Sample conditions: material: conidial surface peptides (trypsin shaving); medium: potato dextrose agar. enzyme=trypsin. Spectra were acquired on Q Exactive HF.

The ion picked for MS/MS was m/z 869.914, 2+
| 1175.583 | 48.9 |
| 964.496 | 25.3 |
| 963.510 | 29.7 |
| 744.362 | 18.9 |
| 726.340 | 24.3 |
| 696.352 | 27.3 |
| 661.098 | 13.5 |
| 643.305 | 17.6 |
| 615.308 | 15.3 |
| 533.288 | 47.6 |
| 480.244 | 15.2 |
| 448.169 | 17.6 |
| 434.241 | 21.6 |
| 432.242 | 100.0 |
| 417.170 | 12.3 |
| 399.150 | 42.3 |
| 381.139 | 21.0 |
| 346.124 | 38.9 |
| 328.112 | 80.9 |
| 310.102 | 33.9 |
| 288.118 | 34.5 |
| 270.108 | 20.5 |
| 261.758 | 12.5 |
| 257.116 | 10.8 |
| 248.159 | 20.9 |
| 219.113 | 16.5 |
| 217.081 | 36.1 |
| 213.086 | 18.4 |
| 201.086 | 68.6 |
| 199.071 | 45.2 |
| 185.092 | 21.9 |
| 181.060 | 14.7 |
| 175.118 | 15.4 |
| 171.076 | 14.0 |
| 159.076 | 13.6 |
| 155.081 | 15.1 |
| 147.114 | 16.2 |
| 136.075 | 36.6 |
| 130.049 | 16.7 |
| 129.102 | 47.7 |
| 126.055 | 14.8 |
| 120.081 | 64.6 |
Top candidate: ESEAFPDGPIYTPSTK
How sure: 99%
Elemental formula: C78H115N17O28 | Monoisotopic mass: 1737.8097 Da | Intensity explained: 74% | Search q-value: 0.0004 | Stretches of unproven order: E1-S2, A4-F5, P6-D7, G8-I10, P13-S14
What each peak is: imm F = 120.081, y1-H2O = 129.102, imm Y = 136.075, y1 = 147.114, internal GP = 155.081, internal PS = 185.092, b2-H2O = 199.071, internal EA = 201.086, internal PD = 213.086, b2 = 217.081, internal AF = 219.113, y2 = 248.159, internal PDG = 270.108, internal SEA = 288.118, b3-H2O = 328.112, b3 = 346.124, b4-H2O = 399.150, y4 = 432.242, internal PDGPI = 480.244, y5 = 533.288, internal PDGPIY = 643.305, y6 = 696.352, y9 = 963.510, y11 = 1175.583